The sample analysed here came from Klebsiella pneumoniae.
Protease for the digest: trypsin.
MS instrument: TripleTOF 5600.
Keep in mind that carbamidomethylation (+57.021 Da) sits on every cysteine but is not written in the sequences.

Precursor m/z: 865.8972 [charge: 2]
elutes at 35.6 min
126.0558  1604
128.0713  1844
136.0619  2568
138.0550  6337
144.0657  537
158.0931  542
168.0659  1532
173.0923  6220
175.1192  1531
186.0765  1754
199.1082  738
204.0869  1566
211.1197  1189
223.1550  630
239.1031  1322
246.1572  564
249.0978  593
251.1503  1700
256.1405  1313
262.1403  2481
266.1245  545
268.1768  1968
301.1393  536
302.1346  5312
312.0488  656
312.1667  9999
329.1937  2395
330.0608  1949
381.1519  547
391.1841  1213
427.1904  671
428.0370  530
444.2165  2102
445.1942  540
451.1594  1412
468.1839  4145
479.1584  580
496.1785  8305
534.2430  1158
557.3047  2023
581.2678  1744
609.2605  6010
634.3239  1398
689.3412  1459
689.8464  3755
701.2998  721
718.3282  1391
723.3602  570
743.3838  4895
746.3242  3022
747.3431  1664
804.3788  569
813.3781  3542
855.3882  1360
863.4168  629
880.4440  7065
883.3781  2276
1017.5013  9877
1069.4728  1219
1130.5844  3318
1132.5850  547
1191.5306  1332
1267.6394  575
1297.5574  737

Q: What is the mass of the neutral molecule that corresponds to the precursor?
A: In daltons, 1729.780, from (m/z − 1.00728) × 2.

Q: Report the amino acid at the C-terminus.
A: R (arginine).

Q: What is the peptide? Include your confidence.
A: DDQHLHHWLDMGAR, 99%

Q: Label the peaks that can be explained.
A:
y1-NH3: 158.0931
y1: 175.1192
y2: 246.1572
a4: 468.1839
b4-NH3: 479.1584
b4: 496.1785
a5: 581.2678
b5: 609.2605
a6: 718.3282
b6: 746.3242
a7: 855.3882
b7: 883.3781
b8: 1069.4728
b10: 1297.5574

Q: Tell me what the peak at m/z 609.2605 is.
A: m/z 609.2605, ion b5, the first 5 residues (DDQHL), charge 1+.